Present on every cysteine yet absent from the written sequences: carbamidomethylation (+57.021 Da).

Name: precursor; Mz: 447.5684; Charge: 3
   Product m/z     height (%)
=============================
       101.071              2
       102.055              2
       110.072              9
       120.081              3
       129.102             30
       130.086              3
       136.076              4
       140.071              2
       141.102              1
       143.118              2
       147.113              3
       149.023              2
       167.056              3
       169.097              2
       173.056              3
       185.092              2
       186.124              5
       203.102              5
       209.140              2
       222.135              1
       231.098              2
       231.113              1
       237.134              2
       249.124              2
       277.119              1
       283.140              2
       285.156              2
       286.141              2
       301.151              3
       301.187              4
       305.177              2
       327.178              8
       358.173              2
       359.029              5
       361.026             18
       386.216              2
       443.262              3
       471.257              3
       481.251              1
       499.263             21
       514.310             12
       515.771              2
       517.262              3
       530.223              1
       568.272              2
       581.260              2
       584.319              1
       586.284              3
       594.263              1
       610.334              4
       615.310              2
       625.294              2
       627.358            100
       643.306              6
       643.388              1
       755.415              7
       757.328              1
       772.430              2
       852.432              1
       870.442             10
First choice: GKDGIDGAP[+15.9949]GRPGK - 90%
PTMs: oxidation on P9
Share of listed intensity explained: 66%
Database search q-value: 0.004
Species: Schistosoma mansoni
Order not shown by the fragments: G1-K2, G10-R11, P12-G13
Peak assignments: y6 627.358, y1-H2O 129.102, y5 514.310, y9 870.442, internal P[+15.9949]GR 327.178, y8 755.415, b7 643.306, b2 186.124, y6-NH3 610.334, y3 301.187, internal DG 173.056, y1 147.113, b3 301.151, b5 471.257, y1-NH3 130.086, b6 586.284, a5 443.262, b6-H2O 568.272, internal AP[+15.9949] 185.092, internal DGI 286.141, b3-H2O 283.140, b4 358.173, b2-NH3 169.097, a7 615.310, b7-H2O 625.294, y9-H2O 852.432, internal P[+15.9949]GRPG 481.251

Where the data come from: Derived from Schistosoma mansoni. Sample details: material: esophageal fragment; time: adult, 45 days after mouse infection. Protease for the digest: trypsin.